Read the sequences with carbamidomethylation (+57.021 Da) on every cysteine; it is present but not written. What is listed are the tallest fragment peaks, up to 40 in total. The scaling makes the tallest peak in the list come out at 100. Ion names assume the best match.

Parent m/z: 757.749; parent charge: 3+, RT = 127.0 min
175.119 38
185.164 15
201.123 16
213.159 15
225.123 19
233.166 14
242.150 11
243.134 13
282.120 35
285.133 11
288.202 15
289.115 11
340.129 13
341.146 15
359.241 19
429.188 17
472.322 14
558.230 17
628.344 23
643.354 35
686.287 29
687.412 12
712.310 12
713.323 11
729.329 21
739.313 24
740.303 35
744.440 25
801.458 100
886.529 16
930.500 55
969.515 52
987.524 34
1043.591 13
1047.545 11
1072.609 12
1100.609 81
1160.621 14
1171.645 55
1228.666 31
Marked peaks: y1 175.119, y2 288.202, y3 359.241, y4 472.322, y6 687.412, y7 744.440, y8 801.458, y9 930.500, y10 1043.591, b7 643.354, b11 987.524, b12 1100.609, b13 1171.645, b14 1228.666, b11-H2O 969.515, a12 1072.609, internal VL-CO 185.164, internal TV 201.123, internal VL 213.159, internal LE-H2O 225.123, internal QL 242.150, internal LE 243.134
Potential peptides:
1. RAGSATVLSGSIAGLEGGSQLALR: 99%
Molecular formula: C95H167N31O33
Intensity explained: 67%
Bond coverage: 13 of 23
Protein: Unconventional myosin-XVIIIa (Myo18a, Q9JMH9)
Residues: 973-996
Species: Mus musculus
Observed mass: 2270.225 Da
Termini: one end was not made by the enzyme
Order not shown by the fragments: R1-V7, L8-S11, S19-Q20

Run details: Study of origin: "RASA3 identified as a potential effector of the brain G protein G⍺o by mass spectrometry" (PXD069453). Taxon: Mus musculus. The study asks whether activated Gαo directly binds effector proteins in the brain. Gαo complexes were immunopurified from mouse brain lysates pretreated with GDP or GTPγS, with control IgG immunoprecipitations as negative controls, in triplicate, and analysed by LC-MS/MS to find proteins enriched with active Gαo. The sample: material: whole brain lysate immunoprecipitate; treatment: anti-Gαo IP, GDP; dose: 100 µM nucleotide; extract: gel plug in-gel tryptic digest. Peptides were produced with trypsin as the protease. MS used: Q Exactive Plus.